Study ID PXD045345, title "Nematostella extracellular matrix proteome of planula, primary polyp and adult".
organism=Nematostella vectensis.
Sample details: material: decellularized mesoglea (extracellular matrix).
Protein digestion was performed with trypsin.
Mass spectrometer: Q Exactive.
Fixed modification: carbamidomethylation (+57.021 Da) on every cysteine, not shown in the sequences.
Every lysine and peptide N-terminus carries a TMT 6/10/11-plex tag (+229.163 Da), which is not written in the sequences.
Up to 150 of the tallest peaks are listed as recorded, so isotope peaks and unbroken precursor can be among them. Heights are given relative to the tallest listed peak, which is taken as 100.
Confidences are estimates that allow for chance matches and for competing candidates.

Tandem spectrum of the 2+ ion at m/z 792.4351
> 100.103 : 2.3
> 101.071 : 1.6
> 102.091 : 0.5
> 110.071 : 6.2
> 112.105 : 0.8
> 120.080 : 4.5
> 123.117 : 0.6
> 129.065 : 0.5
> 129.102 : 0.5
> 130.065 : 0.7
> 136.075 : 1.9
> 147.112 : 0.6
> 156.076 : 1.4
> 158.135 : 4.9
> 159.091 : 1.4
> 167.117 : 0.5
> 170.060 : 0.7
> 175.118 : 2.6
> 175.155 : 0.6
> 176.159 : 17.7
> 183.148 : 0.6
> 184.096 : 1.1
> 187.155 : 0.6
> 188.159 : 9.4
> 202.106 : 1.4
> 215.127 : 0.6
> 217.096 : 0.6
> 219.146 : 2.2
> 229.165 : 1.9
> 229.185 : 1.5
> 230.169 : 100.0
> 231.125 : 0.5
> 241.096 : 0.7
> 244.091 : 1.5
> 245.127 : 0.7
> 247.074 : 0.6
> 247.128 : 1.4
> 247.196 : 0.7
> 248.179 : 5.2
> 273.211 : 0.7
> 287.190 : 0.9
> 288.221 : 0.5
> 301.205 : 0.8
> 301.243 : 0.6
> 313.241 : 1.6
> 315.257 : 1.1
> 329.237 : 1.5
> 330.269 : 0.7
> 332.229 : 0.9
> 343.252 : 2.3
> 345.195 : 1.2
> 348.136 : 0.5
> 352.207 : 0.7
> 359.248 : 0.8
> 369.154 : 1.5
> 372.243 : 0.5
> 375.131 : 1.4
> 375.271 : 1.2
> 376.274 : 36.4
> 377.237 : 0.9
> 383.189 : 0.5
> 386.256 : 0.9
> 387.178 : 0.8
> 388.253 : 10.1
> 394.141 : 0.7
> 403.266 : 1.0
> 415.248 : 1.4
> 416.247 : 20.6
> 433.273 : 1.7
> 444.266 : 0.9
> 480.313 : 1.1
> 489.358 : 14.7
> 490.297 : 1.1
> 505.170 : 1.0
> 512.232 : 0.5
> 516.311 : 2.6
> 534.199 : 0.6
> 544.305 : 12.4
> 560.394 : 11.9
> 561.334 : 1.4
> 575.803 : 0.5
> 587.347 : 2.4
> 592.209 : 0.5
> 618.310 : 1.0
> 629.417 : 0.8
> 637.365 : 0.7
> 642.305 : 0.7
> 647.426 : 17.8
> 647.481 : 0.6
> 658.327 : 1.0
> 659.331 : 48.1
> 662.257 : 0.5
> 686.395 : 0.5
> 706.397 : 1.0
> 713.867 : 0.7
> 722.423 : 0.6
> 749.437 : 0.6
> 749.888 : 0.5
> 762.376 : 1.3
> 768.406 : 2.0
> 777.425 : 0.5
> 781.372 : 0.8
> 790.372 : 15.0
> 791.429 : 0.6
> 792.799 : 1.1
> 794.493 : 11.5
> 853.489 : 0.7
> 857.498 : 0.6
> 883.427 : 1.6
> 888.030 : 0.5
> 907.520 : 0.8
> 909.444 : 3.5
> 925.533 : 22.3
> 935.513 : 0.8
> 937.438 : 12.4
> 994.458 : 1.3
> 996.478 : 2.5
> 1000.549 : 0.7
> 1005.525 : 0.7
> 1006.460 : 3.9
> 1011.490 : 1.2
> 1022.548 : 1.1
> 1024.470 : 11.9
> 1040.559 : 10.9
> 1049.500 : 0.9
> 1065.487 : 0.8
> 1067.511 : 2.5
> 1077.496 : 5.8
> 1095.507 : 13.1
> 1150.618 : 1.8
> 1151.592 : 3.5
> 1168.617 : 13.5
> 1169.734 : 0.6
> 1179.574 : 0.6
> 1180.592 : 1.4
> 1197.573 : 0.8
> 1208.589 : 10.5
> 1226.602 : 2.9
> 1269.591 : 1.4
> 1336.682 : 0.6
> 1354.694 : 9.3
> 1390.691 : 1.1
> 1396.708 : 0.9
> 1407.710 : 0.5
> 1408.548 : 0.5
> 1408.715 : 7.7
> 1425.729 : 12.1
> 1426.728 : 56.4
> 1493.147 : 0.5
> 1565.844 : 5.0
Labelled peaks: 230.17 tag ion; 659.33 b3; 376.27 y1; 925.53 y6; 416.25 b1; 647.43 y4; 790.37 b4; 489.36 y2; 1168.62 y8; 1095.51 b7; 937.44 b5; 544.31 b2; 1024.47 b6; 560.39 y3; 794.49 y5; 1040.56 y7; 1208.59 b8; 388.25 a1; 1077.50 b7-H2O; 120.08 immonium F; 1006.46 b6-H2O; 909.44 a5; 1151.59 y8-NH3; 516.31 a2; 1067.51 a7; 996.48 a6; 101.07 immonium Q; 244.09 internal-QD; 375.13 internal-QDM; 1180.59 a8; 159.09 immonium W; 762.38 a4; 1022.55 y7-H2O; 359.25 y1-NH3; 907.52 y6-H2O; 629.42 y4-H2O; 394.14 internal-DMF; 642.31 b3-NH3; 247.07 internal-DM; 575.80 y8-H2O²⁺
Candidate: WQDMFSALK
Chance of being right: 0.99
Mods: only the fixed ones; Theoretical neutral mass: 1582.8583 Da; Explained intensity: 65%; Backbone bonds with an ion: 8 of 8; Source protein: Gasdermin pore forming domain-containing protein (NEMVEDRAFT_v1g248453, A7T146); Organism: Nematostella vectensis; Measured neutral mass: 1582.856 Da; Residues whose order the peaks leave open: none